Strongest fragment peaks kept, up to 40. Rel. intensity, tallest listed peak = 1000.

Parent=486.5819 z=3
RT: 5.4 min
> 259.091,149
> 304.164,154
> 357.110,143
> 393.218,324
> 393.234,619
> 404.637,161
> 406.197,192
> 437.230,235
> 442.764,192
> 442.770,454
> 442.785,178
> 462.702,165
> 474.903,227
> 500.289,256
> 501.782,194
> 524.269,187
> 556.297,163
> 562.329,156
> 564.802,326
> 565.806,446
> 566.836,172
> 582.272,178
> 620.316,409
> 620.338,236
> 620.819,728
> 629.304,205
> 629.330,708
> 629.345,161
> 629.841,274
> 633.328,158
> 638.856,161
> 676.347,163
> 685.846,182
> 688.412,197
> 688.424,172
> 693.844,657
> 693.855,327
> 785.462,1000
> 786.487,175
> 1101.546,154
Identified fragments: 259.091 -> internal EE, 304.164 -> y2, 393.234 -> y6 2+, 442.770 -> y7 2+, 500.289 -> y8 2+, 556.297 -> y9-NH3 2+, 564.802 -> y9 2+, 620.316 -> y10-H2O 2+, 620.819 -> y10-NH3 2+, 629.330 -> y10 2+, 688.412 -> y5, 693.844 -> y11 2+, 785.462 -> y6
Match: AEEEDVPKQKER
Confidence: 0.99
Runners-up: none
Modified residues: none
Precursor mass error: +5.5 ppm
Source protein: Large ribosomal subunit protein bL12m (Mrpl12, Q9DB15)
Order taken from the database: K8-K10, E11-R12

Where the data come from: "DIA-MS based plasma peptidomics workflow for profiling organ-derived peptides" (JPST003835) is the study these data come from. Source organism: Mus musculus. Recorded for this sample: material: liver; extract: endogenous peptide extract. Enzyme field: none; sample not digested. Acquisition instrument: timsTOF HT.